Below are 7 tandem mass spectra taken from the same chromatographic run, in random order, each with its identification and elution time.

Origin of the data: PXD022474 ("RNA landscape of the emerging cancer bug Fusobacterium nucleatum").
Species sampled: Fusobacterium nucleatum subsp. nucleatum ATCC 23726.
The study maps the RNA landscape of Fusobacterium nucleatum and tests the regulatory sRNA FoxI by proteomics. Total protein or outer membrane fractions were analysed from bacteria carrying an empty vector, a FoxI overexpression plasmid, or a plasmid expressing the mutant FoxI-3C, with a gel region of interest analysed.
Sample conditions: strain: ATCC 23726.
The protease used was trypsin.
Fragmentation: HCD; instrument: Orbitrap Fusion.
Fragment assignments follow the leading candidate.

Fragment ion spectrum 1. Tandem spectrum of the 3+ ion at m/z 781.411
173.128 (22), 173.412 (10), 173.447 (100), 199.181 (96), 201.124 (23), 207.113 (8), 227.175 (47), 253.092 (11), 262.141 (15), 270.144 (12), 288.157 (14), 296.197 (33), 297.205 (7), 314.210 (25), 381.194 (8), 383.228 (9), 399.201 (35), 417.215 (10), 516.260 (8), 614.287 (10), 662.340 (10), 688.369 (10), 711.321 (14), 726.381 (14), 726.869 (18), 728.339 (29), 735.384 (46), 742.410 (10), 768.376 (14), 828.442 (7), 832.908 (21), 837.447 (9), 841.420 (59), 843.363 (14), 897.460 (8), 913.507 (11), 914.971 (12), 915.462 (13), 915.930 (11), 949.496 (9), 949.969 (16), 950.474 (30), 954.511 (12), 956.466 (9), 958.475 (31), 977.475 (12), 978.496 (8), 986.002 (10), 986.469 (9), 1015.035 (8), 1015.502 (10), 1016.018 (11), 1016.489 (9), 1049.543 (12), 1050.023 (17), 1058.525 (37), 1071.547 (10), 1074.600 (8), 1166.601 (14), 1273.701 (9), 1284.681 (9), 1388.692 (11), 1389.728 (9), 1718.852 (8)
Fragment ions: 199.181 a2 | 841.420 y14++ | 227.175 b2 | 735.384 y12++ | 1058.525 y18++ | 399.201 y3 | 296.197 b3-H2O | 958.475 y16++ | 950.474 y16-NH3++ 13C | 728.339 y6 | 314.210 b3 | 201.124 int(LS) | 173.128 int(LS-CO) | 832.908 y14-NH3++ | 726.869 y12-NH3++ | 1050.023 y18-NH3++ | 949.969 y16-NH3++ | 262.141 y2 | 288.157 int(SLS) | 726.381 y12-H2O++ | 1166.601 y10 | 843.363 y7 | 270.144 int(SLS-H2O) | 253.092 int(HD) | 614.287 y5 | 1273.701 b11 | 516.260 int(PDFR) | 381.194 y3-H2O
Best candidate: LLSLSFPDFRPLIN(+0.98)NTNHDK
Certainty: very likely
Elution time: 34.5 minutes

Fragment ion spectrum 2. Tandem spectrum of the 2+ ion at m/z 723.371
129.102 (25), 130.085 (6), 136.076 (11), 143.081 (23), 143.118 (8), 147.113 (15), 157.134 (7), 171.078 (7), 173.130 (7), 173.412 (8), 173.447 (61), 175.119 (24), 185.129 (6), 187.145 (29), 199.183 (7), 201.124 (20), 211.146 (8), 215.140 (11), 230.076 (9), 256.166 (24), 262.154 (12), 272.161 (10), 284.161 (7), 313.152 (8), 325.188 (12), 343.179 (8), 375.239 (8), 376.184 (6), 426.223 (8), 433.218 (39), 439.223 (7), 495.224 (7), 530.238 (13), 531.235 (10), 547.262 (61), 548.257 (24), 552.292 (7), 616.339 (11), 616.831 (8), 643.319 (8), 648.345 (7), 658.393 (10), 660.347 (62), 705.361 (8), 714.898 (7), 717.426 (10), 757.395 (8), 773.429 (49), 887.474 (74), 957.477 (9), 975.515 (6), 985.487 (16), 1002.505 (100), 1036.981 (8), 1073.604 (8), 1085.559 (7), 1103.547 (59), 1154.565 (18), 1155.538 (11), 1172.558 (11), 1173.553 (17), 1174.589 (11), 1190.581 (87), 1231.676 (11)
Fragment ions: 1002.505 y9 | 1190.581 y11 | 887.474 y8 | 660.347 y6 | 547.262 y5 | 1103.547 y10 | 773.429 y7 | 433.218 y4 | 175.119 y1 | 256.166 b3 | 143.081 b2 | 201.124 int(IS) | 1173.553 y11-NH3 | 985.487 y9-NH3 | 530.238 y5-NH3 | 262.154 y2 | 325.188 b4-H2O | 1172.558 y11-H2O | 272.161 int(AIS) | 230.076 int(N(+0.98)N) | 643.319 y6-NH3 | 157.134 int(AI-CO) | 173.130 int(IS-CO) | 185.129 int(AI)
Best candidate: AAISTN(+0.98)NLLNGNSR
Certainty: near certain
Elution time: 25.2 minutes

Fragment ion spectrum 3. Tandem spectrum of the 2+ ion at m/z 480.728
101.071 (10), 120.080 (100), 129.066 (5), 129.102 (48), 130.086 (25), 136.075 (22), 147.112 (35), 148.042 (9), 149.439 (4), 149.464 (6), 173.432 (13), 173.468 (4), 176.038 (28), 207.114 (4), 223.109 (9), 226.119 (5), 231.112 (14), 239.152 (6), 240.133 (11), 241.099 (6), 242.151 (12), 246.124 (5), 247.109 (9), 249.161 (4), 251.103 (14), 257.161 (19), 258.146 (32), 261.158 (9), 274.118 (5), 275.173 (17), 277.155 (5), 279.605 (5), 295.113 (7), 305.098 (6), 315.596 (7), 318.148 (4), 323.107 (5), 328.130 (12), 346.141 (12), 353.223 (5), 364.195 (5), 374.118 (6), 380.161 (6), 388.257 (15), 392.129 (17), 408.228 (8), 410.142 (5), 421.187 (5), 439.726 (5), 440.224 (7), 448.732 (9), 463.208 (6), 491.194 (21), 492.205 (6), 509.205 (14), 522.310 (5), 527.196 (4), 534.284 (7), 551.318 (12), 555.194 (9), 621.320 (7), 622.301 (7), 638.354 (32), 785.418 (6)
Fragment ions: 120.080 Imm-F | 129.102 y1-H2O | 147.112 y1 | 258.146 y2-NH3 | 638.354 y5 | 176.038 b1 | 130.086 y1-NH3 | 136.075 Imm-Y | 257.161 y2-H2O | 392.129 b3-H2O | 275.173 y2 | 388.257 y3 | 509.205 b4-CH4SO | 251.103 int(SY) | 242.151 int(LQ) | 551.318 y4 | 346.141 b3-CH4SO | 101.071 Imm-Q | 448.732 prec-CH4SO++ | 223.109 int(SY-CO) | 148.042 a1 | 555.194 b4-H2O | 621.320 y5-NH3 | 295.113 a2 | 785.418 y6 | 305.098 b2-H2O | 277.155 int(YL) | 410.142 b3 | 323.107 b2 | 249.161 int(YL-CO)
Best candidate: (+27.99)-M(+15.99)FSYLQK
Certainty: very likely
Elution time: 29.7 minutes

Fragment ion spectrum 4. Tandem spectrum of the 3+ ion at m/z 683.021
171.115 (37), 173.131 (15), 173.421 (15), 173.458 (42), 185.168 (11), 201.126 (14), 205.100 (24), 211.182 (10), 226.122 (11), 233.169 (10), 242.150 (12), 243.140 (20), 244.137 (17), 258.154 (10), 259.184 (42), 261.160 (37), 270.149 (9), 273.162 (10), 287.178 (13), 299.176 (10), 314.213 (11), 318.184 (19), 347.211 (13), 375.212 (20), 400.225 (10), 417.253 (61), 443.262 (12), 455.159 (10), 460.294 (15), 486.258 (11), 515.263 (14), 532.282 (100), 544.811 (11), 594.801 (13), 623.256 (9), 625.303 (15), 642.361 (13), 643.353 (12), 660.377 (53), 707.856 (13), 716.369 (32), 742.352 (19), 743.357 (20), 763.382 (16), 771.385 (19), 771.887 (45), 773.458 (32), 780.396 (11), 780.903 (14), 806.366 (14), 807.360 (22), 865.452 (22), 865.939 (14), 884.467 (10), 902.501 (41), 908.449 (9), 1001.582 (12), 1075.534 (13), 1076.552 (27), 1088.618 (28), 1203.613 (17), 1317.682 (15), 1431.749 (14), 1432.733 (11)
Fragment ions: 532.282 y5 | 417.253 y4 | 660.377 y6 | 771.887 y14-NH3++ | 902.501 y8 | 261.160 y2 | 171.115 b2 | 773.458 y7 | 716.369 y13++ | 1088.618 y10 | 205.100 int(FG) | 865.452 y16++ | 375.212 b4 | 318.184 b3 | 771.385 y14-H2O++ | 1203.613 y11 | 244.137 y2-NH3 | 1317.682 y12 | 780.903 y14++ 13C | 1431.749 y13 | 515.263 y5-NH3 | 347.211 a4 | 707.856 y13-NH3++ | 643.353 y6-NH3 | 1001.582 y9 | 544.811 y10++ | 780.396 y14++ | 400.225 y4-NH3 | 299.176 int(GLQ)
Best candidate: GLFGLQNNDSVEIKN(+0.98)GVNK
Certainty: near certain
Elution time: 28.7 minutes

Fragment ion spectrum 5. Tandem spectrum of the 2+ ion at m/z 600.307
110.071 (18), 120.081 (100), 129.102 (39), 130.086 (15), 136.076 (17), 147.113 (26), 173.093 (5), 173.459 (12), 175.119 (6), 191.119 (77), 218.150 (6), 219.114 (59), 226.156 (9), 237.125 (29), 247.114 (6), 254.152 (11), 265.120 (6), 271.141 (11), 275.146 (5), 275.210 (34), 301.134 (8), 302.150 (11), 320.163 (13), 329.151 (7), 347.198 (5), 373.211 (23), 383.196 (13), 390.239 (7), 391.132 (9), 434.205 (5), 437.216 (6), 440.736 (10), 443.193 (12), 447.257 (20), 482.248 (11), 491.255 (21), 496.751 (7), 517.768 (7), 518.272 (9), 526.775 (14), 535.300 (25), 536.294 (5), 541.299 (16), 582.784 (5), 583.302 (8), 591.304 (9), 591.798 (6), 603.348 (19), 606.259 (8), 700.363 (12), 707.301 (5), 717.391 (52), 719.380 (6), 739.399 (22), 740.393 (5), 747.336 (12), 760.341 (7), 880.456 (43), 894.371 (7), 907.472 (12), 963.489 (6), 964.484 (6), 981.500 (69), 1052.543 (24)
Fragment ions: 120.081 Imm-F | 191.119 a2 | 981.500 y8 | 219.114 b2 | 717.391 y6 | 880.456 y7 | 129.102 y1-H2O | 275.210 y2 | 237.125 int(TY-CO) | 147.113 y1 | 1052.543 y9 | 373.211 y3-NH3 | 491.255 y8++ | 447.257 y4 | 603.348 y5 | 136.076 Imm-Y | 130.086 y1-NH3 | 526.775 y9++ | 320.163 b3 | 700.363 y6-NH3 | 443.193 int(NK(+27.99)GD) | 302.150 b3-H2O | 482.248 y8-H2O++ | 271.141 int(NK(+27.99)) | 440.736 y7++ | 591.304 prec-H2O++ | 518.272 y9-H2O++ 13C | 517.768 y9-H2O++ | 390.239 y3 | 265.120 int(TY) | 964.484 y8-NH3 | 591.798 prec-NH3++ | 963.489 y8-H2O | 173.093 int(AT) | 434.205 int(YNK(+27.99))
Best candidate: FATYNK(+27.99)GDKK
Certainty: very likely
Elution time: 18.5 minutes

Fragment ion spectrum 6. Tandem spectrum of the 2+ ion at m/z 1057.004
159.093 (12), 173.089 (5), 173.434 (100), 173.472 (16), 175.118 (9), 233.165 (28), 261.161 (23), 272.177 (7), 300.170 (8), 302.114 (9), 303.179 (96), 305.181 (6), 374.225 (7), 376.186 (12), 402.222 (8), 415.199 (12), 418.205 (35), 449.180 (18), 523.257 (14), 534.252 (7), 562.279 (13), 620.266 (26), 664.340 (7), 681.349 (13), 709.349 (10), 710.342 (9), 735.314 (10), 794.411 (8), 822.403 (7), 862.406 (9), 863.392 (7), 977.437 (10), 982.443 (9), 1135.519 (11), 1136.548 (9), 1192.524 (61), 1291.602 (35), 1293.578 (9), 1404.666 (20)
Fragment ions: 303.179 y2 | 1192.524 y11 | 1291.602 y12 | 418.205 y3 | 233.165 a2 | 620.266 y5 | 261.161 b2 | 1404.666 y13 | 449.180 int(FDW) | 523.257 b4 | 681.349 b12-NH3++ | 159.093 Imm-W | 415.199 int(DWL) | 376.186 int(LFD) | 1135.519 y10 | 709.349 b5 | 977.437 y8 | 175.118 y1 | 302.114 int(DW) | 300.170 int(WL) | 863.392 y7 | 272.177 int(WL-CO)
Best candidate: FLFDWLVGSANKDSN(+0.98)DQR
Certainty: near certain
Elution time: 36.8 minutes

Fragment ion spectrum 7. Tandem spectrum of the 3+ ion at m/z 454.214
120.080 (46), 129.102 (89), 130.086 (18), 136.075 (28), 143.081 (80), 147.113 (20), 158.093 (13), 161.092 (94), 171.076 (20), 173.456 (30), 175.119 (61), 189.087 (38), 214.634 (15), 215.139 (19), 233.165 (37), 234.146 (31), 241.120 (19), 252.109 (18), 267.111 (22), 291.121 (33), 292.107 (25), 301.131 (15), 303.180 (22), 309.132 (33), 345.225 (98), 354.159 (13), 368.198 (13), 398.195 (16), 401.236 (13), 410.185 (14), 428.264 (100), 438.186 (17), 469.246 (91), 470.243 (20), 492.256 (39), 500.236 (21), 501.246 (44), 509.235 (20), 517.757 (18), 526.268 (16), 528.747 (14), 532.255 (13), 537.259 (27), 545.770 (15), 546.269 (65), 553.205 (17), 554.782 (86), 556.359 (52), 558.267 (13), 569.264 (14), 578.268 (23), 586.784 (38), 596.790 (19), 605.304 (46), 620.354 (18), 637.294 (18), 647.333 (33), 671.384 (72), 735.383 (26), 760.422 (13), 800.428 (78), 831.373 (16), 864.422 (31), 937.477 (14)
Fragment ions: 428.264 y4-CH4SO | 345.225 y3 | 161.092 a2 | 469.246 y8-CH4SO++ | 554.782 y10-CH4SO++ | 800.428 y7-CH4SO | 671.384 y6-CH4SO | 175.119 y1 | 556.359 y5-CH4SO | 605.304 y11-CH4SO++ | 501.246 y8++ | 492.256 y4 | 586.784 y10++ | 189.087 b2 | 309.132 int(GNH) | 864.422 y7 | 735.383 y6 | 578.268 y10-NH3++ | 171.076 b2-H2O | 637.294 y11++ | 620.354 y5 | 526.268 y9-CH4SO++ | 368.198 y6++ | 558.267 y9++ | 158.093 y1-NH3
Best candidate: STGNHEDKM(+15.99)GIR
Certainty: near certain
Elution time: 16.2 minutes